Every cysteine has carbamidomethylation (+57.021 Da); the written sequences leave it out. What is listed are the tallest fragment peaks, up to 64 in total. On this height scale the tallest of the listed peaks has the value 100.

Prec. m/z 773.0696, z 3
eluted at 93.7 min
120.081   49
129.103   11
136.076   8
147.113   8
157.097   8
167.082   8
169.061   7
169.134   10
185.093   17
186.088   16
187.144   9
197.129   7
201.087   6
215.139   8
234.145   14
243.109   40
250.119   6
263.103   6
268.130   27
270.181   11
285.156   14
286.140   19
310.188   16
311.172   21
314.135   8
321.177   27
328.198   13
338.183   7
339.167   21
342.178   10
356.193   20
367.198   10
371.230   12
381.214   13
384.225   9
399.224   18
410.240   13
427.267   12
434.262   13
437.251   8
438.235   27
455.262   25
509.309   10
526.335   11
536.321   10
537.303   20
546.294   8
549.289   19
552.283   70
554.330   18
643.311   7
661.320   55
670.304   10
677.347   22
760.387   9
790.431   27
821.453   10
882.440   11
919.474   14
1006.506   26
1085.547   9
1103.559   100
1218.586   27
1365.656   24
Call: ANGIVVPSTIFDPSELQDLSSK
P(correct): 0.99
Formula: C102H165N25O36; Mass error: +0.9 ppm; Cleavages seen: 17 of 21; Precursor neutral mass: 2316.187 Da
Ions assigned:
imm(F)	120.081
y1-H2O	129.103
y1	147.113
int. PS-CO	157.097
int. PS-H2O	167.082
b2-NH3	169.061
int. VP-CO	169.134
int. PS	185.093
b2	186.088
int. TI-CO	187.144
int. VP	197.129
int. TI	215.139
y2	234.145
b3	243.109
int. FD	263.103
int. PST-H2O	268.130
int. GIV	270.181
int. NGI	285.156
int. PST	286.140
int. PSE	314.135
y3	321.177
a4	328.198
b4-H2O	338.183
b4-NH3	339.167
b4	356.193
int. NGIV	384.225
int. PSTI	399.224
a5	427.267
y4	434.262
b5-H2O	437.251
b5-NH3	438.235
b5	455.262
a6	526.335
b6-H2O	536.321
b6-NH3	537.303
int. PSTIF	546.294
y5	549.289
y10(2+)	552.283
b6	554.330
int. PSTIFD	661.320
int. PSELQD	670.304
y6	677.347
y7	790.431
b9-H2O	821.453
y16(2+)	882.440
y8	919.474
y9	1006.506
y10-H2O	1085.547
y10	1103.559
y11	1218.586
y12	1365.656

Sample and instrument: Material from Homo sapiens was analysed. Sample conditions: material: kidney tissue; method: LC-MS/MS, Q Exactive HF. Enzyme used for proteolysis: trypsin. Fragmentation method: HCD.